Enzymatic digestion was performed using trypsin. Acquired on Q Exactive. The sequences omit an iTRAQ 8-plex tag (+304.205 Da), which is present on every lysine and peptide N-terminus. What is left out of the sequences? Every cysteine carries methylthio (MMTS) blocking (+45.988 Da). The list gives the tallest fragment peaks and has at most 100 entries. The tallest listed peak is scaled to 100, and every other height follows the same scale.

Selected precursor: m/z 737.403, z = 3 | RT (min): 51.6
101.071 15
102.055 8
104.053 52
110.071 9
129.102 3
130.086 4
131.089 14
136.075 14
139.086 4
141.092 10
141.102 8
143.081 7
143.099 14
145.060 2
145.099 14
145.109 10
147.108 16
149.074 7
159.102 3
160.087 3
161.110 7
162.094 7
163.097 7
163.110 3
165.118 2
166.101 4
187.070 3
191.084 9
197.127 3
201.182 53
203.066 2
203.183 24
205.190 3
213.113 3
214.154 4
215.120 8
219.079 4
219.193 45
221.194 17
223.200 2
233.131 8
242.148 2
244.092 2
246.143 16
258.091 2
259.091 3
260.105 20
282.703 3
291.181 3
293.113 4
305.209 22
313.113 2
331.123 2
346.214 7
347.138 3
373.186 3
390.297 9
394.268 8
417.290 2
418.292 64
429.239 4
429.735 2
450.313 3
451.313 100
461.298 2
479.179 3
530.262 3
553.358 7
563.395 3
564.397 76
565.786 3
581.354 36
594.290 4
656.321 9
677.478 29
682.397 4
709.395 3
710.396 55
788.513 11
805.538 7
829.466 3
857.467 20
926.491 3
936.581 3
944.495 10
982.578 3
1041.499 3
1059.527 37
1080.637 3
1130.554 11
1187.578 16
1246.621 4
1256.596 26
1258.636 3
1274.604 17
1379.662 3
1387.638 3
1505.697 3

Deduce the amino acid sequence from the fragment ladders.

The neutral mass of the precursor (m/z 737.403, 3+) is 2209.187 Da.

y series (read from the C-terminus; start 19.018, water plus a proton):
y1 451.313: +432.295 = K(+304.21)
y2 564.397: +113.084 = L/I
y3 677.478: +113.081 = L/I
y4 805.538: +128.060 = Q
y5 936.581: +131.043 = M
y7 1080.637: +144.056 = a gap (could be G + S, in either order)
MH+ minus the last y ion: 1129.56 = an open gap

Starting from a proton (1.007), the b series reads from the N-terminus:
b1 418.292: +417.285 = L/I with the terminal +304.21
b2 581.354: +163.062 = Y
b3 710.396: +129.042 = E
b4 857.467: +147.071 = F
b5 944.495: +87.028 = S
b6 1059.527: +115.032 = D
b7 1130.554: +71.027 = A
b8 1187.578: +57.024 = G
b9 1274.604: +87.026 = S

The matched peptide reads LYEFSDAGSMQLLK and has a calculated mass of 2209.191 Da. The masses do not tell L from I, so that choice is not read from the ladders.

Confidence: very strong, 99%
Peak annotations: 101.071 imm(Q); 102.055 imm(E); 104.053 imm(M); 136.075 imm(Y); 145.060 int(GS); 187.070 int(DA); 191.084 int(SM-CO); 203.066 int(SD); 214.154 int(QL-CO); 219.079 int(SM); 242.148 int(QL); 244.092 int(DAG); 260.105 int(MQ); 282.703 y2^2+; 293.113 int(YE); 305.209 intact tag; 331.123 int(SDAG); 347.138 int(SMQ); 373.186 int(MQL); 390.297 a1; 418.292 b1; 451.313 y1; 553.358 a2; 564.397 y2; 581.354 b2; 677.478 y3; 682.397 a3; 710.396 b3; 788.513 y4-NH3; 805.538 y4; 829.466 a4; 857.467 b4; 926.491 b5-H2O; 936.581 y5; 944.495 b5; 1041.499 b6-H2O; 1059.527 b6; 1080.637 y7; 1130.554 b7; 1187.578 b8; 1246.621 a9; 1256.596 b9-H2O; 1274.604 b9; 1387.638 b10-H2O